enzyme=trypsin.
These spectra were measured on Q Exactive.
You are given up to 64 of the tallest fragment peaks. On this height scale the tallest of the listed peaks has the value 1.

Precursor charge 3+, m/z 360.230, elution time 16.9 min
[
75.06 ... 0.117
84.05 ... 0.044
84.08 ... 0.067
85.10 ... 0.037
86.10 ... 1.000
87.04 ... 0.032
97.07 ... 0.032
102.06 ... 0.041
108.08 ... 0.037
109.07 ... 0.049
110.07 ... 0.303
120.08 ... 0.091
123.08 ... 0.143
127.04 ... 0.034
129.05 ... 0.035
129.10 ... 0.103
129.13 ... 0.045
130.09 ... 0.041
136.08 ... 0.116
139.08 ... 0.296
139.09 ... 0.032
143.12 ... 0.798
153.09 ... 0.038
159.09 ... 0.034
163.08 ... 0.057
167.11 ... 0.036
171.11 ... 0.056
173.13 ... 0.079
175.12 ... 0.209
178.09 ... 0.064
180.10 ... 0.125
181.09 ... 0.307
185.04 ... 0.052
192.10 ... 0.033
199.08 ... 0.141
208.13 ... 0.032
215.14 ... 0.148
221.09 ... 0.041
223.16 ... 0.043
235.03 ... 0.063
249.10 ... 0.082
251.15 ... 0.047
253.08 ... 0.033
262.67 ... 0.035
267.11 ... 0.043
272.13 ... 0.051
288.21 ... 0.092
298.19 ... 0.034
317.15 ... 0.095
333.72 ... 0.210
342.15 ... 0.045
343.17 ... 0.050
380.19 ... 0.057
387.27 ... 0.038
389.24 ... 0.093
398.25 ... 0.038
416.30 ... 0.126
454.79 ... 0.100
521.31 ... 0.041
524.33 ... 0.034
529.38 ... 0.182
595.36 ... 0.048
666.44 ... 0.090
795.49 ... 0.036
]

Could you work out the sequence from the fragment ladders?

The precursor sits at m/z 360.230 with charge 3+, so the neutral mass is 1077.668 Da.

The y ions, taken from the C-terminus, build up from water plus a proton (19.018):
y1 175.12: +156.10 = R
y2 288.21: +113.09 = L/I
y3 416.30: +128.09 = K
y4 529.38: +113.08 = L/I
y5 666.44: +137.06 = H
y6 795.49: +129.05 = E
Beyond the last y ion, up to the whole peptide (MH+): 283.19 = unidentified residues

Reading, N- to C-terminus: [283.19]EHLKLR (unresolved stretches are given as masses). L = Leu or Ile.

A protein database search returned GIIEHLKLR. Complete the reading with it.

283.19 = GII (calculated 283.190)
Whole peptide: calculated 1077.666 Da, measured 1077.668.

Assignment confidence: secure
Labelled peaks:
m/z 84.05: Imm-E-18
m/z 84.08: Imm-K-17
m/z 86.10: Imm-L/I
m/z 102.06: Imm-E
m/z 110.07: Imm-H
m/z 143.12: a2
m/z 171.11: b2
m/z 175.12: y1
m/z 223.16: int. HL-28
m/z 249.10: int. EH-18
m/z 251.15: int. HL
m/z 267.11: int. EH
m/z 288.21: y2
m/z 333.72: y5(2+)
m/z 380.19: int. IEH
m/z 389.24: y6-18(2+)
m/z 398.25: y6(2+)
m/z 416.30: y3
m/z 454.79: y7(2+)
m/z 529.38: y4
m/z 666.44: y5
m/z 795.49: y6